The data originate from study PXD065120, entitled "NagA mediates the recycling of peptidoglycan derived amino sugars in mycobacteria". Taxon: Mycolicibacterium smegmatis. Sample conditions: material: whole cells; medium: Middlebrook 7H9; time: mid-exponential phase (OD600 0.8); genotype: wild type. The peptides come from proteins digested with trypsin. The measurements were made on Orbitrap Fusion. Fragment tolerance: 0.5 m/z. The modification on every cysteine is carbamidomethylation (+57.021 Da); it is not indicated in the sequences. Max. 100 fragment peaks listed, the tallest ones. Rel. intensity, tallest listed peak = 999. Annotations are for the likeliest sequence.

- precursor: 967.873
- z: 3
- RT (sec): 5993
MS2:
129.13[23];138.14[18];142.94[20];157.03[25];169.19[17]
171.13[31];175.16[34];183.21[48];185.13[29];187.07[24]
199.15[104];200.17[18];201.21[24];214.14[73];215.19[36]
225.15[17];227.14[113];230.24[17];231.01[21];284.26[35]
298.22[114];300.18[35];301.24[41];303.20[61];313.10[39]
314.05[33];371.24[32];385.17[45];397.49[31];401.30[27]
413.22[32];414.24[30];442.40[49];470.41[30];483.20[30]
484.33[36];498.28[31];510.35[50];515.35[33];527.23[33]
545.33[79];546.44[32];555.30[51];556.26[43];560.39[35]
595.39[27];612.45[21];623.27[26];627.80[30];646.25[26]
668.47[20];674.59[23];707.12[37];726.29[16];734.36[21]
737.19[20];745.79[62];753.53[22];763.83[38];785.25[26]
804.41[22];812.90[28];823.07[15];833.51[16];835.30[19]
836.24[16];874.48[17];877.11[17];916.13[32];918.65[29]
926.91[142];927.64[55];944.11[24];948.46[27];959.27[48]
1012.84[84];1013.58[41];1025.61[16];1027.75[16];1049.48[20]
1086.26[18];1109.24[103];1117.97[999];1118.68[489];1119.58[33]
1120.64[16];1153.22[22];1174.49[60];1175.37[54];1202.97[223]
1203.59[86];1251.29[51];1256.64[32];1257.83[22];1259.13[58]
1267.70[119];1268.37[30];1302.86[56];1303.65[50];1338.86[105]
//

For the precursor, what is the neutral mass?
In daltons, 2900.597, from (m/z − 1.00728) × 3.

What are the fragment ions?
175.16 is y(1) +R; 303.20 is y(2) +Q; 545.33 is y(4) +LE; 874.48 is y(7) +TLD; 1256.64 is y(11); 926.91 is y(16)++; 1012.84 is y(18)++ +GD; 1117.97 is y(20)++ +PI; 1202.97 is y(22)++ +GL; 1302.86 is y(24)++ +AE; 227.14 is b(2) +LL; 298.22 is b(3) +A; 498.28 is b(5) +AE; 555.30 is b(6) +G; 199.15 is a(2); 546.44 is y(4) M+1; 1257.83 is y(11) M+1

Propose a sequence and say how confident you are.
LLAAEGLPIGDQVVLRPGVETLDLEQR [near certain]

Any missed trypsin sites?
No.

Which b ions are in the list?
b2, b3, b5 and b6.